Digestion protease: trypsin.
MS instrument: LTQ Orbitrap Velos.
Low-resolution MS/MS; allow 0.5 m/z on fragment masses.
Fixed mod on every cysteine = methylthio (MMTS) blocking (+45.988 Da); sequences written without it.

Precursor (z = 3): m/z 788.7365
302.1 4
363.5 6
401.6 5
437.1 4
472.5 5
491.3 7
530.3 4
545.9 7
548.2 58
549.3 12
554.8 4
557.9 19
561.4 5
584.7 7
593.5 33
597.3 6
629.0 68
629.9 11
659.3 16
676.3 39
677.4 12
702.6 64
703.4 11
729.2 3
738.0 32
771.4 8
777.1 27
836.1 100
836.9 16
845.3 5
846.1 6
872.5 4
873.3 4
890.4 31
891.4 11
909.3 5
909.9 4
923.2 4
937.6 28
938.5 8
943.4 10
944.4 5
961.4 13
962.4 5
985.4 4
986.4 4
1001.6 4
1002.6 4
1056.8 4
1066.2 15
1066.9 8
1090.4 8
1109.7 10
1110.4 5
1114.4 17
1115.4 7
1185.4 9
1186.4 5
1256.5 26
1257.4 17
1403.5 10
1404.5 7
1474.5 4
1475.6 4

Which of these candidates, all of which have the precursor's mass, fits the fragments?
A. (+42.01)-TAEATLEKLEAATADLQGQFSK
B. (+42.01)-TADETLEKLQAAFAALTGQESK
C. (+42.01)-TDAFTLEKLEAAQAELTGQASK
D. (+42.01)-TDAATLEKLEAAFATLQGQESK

Answer: D ((+42.01)-TDAATLEKLEAAFATLQGQESK).

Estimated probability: 0.99
Annotation:
- 302.1: a(3)
- 491.3: y(4)
- 548.2: y(5)
- 549.3: y(5) M+1
- 554.8: y(10) 2+
- 557.9: b(10) 2+
- 593.5: b(11) 2+
- 597.3: b(6)-H2O
- 629.0: b(12) 2+
- 659.3: y(6)-NH3
- 676.3: y(6)
- 677.4: y(6) M+1
- 702.6: b(13) 2+
- 738.0: b(14) 2+
- 771.4: y(7)-H2O
- 836.1: b(16)-H2O 2+
- 845.3: b(16) 2+
- 890.4: y(8)
- 891.4: y(8) M+1
- 937.6: b(18) 2+
- 943.4: y(9)-H2O
- 961.4: y(9)
- 962.4: y(9) M+1
- 985.4: b(9)
- 1001.6: b(19) 2+
- 1066.2: b(20) 2+
- 1090.4: y(10)-H2O
- 1109.7: b(21) 2+
- 1185.4: b(11)
- 1186.4: b(11) M+1
- 1256.5: b(12)
- 1257.4: b(12) M+1
- 1403.5: b(13)
- 1404.5: b(13) M+1